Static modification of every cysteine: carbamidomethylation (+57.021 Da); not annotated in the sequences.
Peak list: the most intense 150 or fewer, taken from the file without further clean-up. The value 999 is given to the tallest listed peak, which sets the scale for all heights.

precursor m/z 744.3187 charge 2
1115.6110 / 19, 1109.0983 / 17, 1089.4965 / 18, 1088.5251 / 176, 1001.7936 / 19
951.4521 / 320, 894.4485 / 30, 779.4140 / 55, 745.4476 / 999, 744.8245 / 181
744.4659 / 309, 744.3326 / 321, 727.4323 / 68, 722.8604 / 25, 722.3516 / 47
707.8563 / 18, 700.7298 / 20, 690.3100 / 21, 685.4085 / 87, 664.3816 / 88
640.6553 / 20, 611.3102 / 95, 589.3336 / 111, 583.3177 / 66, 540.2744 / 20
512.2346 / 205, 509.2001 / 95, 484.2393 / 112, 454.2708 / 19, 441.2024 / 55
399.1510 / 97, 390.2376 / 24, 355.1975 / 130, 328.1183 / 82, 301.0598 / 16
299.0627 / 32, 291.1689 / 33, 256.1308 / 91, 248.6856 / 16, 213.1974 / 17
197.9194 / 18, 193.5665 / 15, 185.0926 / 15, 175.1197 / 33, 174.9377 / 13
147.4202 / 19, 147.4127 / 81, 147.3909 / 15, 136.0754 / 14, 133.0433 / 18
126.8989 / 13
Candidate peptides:
1. [Gln->pyro-Glu]-QGACHGDDGGYIVR, good
Modified residues: cyclisation to pyroglutamate on the N-terminus
Elemental formula: C61H90N20O22S
Theoretical neutral mass: 1486.6259 Da
Precursor mass error: -2.1 ppm
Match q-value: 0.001
Protein's organism: Trichoplusia ni
Precursor neutral mass: 1486.623 Da
Residues the ladder does not order: Q1-C4, G9-V13
Annotation: y1 175.12, y6 664.38, y7 779.41, y8 894.45, y9 951.45, y10 1088.53, imm C(cam) 133.04, imm Y 136.08

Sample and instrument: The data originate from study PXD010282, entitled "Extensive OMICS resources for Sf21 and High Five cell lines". Species in the dataset: Spodoptera frugiperda and Trichoplusia ni. The sample: strain: High Five; material: cells; extract: tryptic peptides, high pH reversed-phase prefractionated; method: MaxQuant Andromeda peak list, HCD FTMS. Peptides were produced with trypsin as the protease. Processing: isotope clusters collapsed and converted to charge 1; other peaks left as measured.